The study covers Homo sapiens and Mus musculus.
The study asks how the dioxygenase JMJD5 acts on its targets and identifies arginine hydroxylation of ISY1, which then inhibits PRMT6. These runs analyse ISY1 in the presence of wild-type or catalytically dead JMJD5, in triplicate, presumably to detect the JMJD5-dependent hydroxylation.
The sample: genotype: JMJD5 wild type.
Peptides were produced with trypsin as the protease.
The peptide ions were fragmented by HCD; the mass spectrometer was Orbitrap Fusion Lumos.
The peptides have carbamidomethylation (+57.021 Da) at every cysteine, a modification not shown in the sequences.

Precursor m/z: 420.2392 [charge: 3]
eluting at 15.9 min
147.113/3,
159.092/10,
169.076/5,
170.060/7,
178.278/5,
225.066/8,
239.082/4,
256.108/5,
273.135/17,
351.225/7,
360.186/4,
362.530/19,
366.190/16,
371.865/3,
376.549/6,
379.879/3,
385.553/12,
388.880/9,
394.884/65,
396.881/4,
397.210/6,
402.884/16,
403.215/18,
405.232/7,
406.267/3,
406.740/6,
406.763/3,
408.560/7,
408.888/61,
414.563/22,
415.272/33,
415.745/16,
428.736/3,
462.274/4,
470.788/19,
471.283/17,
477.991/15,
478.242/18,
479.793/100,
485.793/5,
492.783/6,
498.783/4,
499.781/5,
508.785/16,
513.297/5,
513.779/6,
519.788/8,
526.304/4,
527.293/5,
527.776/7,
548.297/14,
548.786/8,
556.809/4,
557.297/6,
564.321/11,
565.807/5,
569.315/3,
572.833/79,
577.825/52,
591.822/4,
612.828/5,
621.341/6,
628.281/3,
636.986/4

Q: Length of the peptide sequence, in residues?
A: Number of residues: 9.

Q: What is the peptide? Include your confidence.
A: NWEIRERKK
Match probability: 95%

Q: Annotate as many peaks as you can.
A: 147.113 y1; 159.092 imm(W); 273.135 a2; 406.267 y6-H2O²⁺; 406.763 y6-NH3²⁺; 414.563 parent-NH3³⁺; 415.272 y6²⁺; 470.788 y7-H2O²⁺; 471.283 y7-NH3²⁺; 479.793 y7²⁺; 564.321 y8-NH3²⁺; 572.833 y8²⁺

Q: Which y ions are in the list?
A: y1, y6, y7 and y8.